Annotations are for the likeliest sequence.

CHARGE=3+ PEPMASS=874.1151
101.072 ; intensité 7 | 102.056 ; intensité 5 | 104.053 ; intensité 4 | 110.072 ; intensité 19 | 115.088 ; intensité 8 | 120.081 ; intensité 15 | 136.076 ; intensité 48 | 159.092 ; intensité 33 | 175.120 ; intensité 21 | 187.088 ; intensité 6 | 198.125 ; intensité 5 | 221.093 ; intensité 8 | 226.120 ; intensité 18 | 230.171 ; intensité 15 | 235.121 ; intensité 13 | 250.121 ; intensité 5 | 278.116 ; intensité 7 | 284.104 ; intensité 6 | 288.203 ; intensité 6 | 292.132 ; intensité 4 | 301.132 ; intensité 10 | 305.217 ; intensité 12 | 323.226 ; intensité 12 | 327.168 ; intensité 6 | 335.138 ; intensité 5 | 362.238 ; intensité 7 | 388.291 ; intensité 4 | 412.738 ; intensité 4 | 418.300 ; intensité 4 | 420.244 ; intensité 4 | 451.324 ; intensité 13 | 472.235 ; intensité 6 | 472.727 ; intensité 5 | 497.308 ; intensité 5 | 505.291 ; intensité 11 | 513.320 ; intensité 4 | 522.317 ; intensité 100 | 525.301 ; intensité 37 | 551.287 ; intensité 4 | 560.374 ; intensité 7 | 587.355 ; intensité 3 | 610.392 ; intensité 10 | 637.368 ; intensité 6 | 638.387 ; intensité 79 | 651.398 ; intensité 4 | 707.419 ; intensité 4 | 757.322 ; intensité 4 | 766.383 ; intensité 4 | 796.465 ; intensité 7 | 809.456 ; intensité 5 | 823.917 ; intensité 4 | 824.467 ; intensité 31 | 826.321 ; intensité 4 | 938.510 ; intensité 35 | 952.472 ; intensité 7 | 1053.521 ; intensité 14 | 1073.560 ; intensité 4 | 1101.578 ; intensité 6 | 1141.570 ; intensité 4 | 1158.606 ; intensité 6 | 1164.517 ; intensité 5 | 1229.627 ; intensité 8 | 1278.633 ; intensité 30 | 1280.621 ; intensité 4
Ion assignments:
y1 +R	175.120
y2 +L	288.203
y4 +PH	522.317
y6 +ED	766.383
y7 +W	952.472
y8 +T	1053.521
y10 +PQ	1278.633
b1 +[TMTpro]-G	362.238
b2 +Y	525.301
b3 +I	638.387
b4 +W	824.467
b5 +N	938.510
b6 +Y	1101.578
b7 +G	1158.606
b8 +A	1229.627
y4-NH3	505.291
b7-NH3	1141.570
a2	497.308
a3	610.392
int PQ-CO	198.125
int YG	221.093
int PQ	226.120
int PH	235.121
int NY-CO	250.121
int NY	278.116
int YGA	292.132
int WN	301.132
int PQT	327.168
int NYG	335.138
int PQTWED	757.322
immonium Q	101.072
immonium E	102.056
immonium H	110.072
immonium Y	136.076
immonium W	159.092
tag ion	305.217
Peptide call: [TMTpro]-GYIWNYGALPQTWEDPHLR (confident, 99%)
Modifications: a TMTpro tag on the N-terminus; Calculated monoisotopic mass: 2619.3195 Da; Share of listed intensity explained: 79%; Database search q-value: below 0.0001; From protein: Inorganic pyrophosphatase 2, mitochondrial (Ppa2, Q91VM9); Position in protein: 132-150; Measured neutral mass: 2619.323 Da; Order not fixed by the main ion series: P10-Q11, E14-D15, P16-H17

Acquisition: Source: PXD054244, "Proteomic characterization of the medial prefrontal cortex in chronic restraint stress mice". Material from Mus musculus was analysed. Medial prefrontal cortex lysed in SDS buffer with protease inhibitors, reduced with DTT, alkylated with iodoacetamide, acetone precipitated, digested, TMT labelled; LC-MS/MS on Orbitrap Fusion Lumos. Sample conditions: material: medial prefrontal cortex. The proteins underwent trypsin digestion. Run on Orbitrap Fusion Lumos.